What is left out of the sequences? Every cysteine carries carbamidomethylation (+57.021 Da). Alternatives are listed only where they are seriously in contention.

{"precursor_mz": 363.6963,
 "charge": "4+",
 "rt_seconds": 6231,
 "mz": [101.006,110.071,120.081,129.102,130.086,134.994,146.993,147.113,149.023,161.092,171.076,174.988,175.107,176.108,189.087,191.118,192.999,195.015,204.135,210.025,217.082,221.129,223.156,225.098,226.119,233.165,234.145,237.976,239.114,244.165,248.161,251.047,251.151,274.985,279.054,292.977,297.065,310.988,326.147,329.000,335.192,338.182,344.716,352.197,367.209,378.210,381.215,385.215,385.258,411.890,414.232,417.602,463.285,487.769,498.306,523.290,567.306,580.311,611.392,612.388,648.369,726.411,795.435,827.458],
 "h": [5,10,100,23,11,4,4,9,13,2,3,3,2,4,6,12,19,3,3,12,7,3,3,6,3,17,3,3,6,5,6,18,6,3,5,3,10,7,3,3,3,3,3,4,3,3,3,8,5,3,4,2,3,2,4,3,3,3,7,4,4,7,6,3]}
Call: AFTSHLFANKSTK (prob. 0.99)
Formula: C66H102N18O19
Precursor mass error: -0.5 ppm
Explained intensity: 44%
Backbone bonds with an ion: 9 of 12
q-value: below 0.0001
Protein match: Large ribosomal subunit protein bL35 (rpmI, P66275)
Location: 27-39
Protein's organism: Staphylococcus aureus
Precursor neutral mass: 1450.756 Da
Order not fixed by the main ion series: A1-F2, H5-L6, A8-N9
Assigned peaks:
120.081,immonium F
129.102,y(1)-H2O
191.118,a(2)
130.086,y(1)-NH3
110.071,immonium H
147.113,y(1)
248.161,y(2)
795.435,y(7)
648.369,y(6)
411.890,y(11) 3+
463.285,y(4)
335.192,y(3)
523.290,y(9) 2+
378.210,y(10) 3+
326.147,int(TSH)
338.182,int(SHL)

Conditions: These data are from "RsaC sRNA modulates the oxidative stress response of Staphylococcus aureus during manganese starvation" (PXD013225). Taxonomy: Staphylococcus aureus. Digestion of the proteins employed trypsin.